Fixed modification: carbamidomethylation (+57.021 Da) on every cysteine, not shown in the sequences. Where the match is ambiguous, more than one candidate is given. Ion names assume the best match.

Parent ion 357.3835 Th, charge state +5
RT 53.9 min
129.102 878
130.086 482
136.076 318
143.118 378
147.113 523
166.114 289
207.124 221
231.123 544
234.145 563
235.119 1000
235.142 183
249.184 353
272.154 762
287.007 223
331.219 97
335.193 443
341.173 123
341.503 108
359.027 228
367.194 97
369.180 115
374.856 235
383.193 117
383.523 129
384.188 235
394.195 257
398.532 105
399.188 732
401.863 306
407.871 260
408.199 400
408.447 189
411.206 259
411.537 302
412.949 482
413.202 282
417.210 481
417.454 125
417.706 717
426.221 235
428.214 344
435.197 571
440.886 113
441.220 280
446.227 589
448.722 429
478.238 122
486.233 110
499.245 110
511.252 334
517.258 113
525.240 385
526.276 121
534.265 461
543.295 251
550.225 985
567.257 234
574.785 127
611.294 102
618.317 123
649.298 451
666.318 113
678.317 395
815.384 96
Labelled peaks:
147.113 → y(1)
234.145 → y(2)
335.193 → y(3)
534.265 → b(4)
649.298 → b(5)
574.785 → b(9) 2+
383.523 → b(9) 3+
417.210 → b(10) 3+
440.886 → b(11) 3+
517.258 → b(13) 3+
129.102 → y(1)-H2O
130.086 → y(1)-NH3
446.227 → y(4)-NH3
618.317 → y(6)-NH3
426.221 → y(8)-H2O 2+
448.722 → b(7)-H2O 2+
235.142 → a(2)
435.197 → int. YRD
550.225 → int. YRDD
136.076 → Imm-Y
Candidate: VYRDDKHPHTAQTSK
Confidence: confident
PTMs: none
Molecular formula: C76H119N25O25
Calculated mass: 1781.8809 Da
Precursor mass error: +0.1 ppm
Matched intensity: 40%
Bonds covered: 8 of 14
Protein: Large ribosomal subunit protein uL13 (rplM, P56038)
Neutral mass: 1781.881 Da
Order not shown by the fragments: V1-D4, K6-H9

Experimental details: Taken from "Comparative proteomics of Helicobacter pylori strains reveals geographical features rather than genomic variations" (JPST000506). Experimental condition: organism: Helicobacter pylori. Protease: trypsin.